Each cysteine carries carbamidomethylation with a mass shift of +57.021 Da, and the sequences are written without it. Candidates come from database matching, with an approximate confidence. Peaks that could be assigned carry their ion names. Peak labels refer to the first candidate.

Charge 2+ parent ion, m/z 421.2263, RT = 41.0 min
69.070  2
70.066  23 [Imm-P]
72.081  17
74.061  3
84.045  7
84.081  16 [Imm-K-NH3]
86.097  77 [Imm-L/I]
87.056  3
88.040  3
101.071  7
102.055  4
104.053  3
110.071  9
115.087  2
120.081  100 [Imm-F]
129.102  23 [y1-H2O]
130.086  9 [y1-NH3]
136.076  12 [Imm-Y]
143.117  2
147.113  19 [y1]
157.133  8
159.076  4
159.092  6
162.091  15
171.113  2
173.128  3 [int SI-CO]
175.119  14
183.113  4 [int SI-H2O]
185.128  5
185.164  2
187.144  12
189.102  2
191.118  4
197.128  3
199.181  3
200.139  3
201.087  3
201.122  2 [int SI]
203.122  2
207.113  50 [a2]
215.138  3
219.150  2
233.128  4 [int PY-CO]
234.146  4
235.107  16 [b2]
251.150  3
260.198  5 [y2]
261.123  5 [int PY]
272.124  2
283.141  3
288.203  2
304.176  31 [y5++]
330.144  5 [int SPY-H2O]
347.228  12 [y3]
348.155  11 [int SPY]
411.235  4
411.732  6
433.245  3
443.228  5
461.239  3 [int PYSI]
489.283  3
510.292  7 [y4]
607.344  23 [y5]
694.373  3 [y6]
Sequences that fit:
1. FSPYSIK [99%]
Modified residues: none
Molecular formula: C41H60N8O11
Theoretical neutral mass: 840.4382 Da
Share of listed intensity explained: 70%
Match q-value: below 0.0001
From protein: Tripeptidyl-peptidase 2 (100122357, A0A7M7IQV3)
Protein's organism: Nasonia vitripennis
Observed mass: 840.438 Da

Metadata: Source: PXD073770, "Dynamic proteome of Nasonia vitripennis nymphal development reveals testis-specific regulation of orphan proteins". Sample species: Nasonia vitripennis. Peptides were produced with trypsin as the protease. Data were collected on Q Exactive HF.